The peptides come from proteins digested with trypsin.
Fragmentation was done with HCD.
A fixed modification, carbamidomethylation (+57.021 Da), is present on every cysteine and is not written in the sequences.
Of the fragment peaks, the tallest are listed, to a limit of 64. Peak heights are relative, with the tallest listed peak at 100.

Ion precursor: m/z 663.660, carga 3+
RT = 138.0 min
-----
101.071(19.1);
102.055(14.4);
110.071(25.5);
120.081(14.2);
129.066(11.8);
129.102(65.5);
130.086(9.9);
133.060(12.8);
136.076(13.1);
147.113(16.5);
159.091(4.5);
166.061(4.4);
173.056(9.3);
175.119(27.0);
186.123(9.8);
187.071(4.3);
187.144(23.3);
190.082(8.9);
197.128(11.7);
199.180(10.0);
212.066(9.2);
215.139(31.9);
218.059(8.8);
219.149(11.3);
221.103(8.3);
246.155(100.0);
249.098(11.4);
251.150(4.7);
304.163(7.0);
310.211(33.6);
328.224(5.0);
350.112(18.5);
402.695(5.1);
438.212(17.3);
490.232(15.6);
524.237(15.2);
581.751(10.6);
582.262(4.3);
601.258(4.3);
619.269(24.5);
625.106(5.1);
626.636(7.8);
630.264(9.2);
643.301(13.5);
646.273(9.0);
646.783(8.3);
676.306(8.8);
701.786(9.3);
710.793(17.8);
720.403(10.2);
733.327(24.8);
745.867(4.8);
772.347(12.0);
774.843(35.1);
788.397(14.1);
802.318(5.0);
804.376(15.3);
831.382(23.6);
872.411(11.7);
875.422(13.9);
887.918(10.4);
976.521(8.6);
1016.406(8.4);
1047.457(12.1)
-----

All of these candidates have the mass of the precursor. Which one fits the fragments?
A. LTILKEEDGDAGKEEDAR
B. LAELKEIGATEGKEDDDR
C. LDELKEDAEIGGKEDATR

Pick A, LTILKEEDGDAGKEEDAR. Compare the matched b and y ions: 19 for A, 1 for B and 1 for C.

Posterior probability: 90%
Explained peaks: 101.071 internal AG-28 | 102.055 imm E | 129.066 internal AG | 173.056 internal DG | 175.119 y_1 | 186.123 internal GK | 187.071 internal DA | 187.144 a_2 | 197.128 b_2-18 | 215.139 b_2 | 246.155 y_2 | 310.211 b_3-18 | 328.224 b_3 | 402.695 y_7(2+) | 438.212 y_8(2+) | 490.232 y_4 | 524.237 y_10(2+) | 581.751 y_11(2+) | 601.258 y_5-18 | 619.269 y_5 | 646.273 y_12(2+) | 701.786 y_13-18(2+) | 710.793 y_13(2+) | 774.843 y_14(2+) | 804.376 y_7 | 831.382 y_15(2+) | 872.411 b_16(2+) | 875.422 y_8 | 887.918 y_16(2+) | 1047.457 y_10